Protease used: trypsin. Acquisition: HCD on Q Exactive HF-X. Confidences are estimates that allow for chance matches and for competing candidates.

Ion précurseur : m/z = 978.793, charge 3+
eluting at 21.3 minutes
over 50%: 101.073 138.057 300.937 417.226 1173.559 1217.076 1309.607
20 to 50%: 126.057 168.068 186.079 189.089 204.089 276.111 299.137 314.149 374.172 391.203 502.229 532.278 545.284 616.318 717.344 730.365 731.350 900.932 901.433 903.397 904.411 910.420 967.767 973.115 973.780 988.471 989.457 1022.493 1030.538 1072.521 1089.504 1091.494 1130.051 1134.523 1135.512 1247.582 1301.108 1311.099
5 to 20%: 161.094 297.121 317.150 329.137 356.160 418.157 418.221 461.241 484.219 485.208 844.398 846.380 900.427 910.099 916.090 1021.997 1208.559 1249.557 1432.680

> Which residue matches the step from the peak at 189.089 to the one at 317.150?
The step is 128.061; glutamine (Q) has residue mass 128.059 and matches it.

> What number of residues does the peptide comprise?
30 residues long.

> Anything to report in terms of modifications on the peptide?
Yes. Modification entry: deamidation on N8.

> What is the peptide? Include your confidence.
TSQGQSSN[+0.9840]TSRPAAQGQGTTSGNNAQGANR 0.98

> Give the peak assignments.
101.073 = immonium Q | 161.094 = a2 | 189.089 = b2 | 299.137 = b3-H2O | 314.149 = internal QGQ | 317.150 = b3 | 356.160 = b4-H2O | 374.172 = b4 | 417.226 = y4 | 418.157 = internal QSSN[+0.9840] | 484.219 = b5-H2O | 485.208 = b5-NH3 | 502.229 = b5 | 545.284 = y5 | 616.318 = y6 | 730.365 = y7 | 844.398 = y8 | 900.427 = y19++ | 901.433 = y9 | 916.090 = y28+++ | 973.115 = precursor-NH3+++ | 988.471 = y10 | 1021.997 = y21++ | 1022.493 = y21++ 13C | 1072.521 = y22++ | 1089.504 = y11 | 1130.051 = y23++ | 1135.512 = b11 | 1173.559 = y24++ | 1208.559 = y25-NH3++ | 1217.076 = y25++ | 1247.582 = y13 | 1301.108 = y27-NH3++ | 1309.607 = y27++ | 1432.680 = y15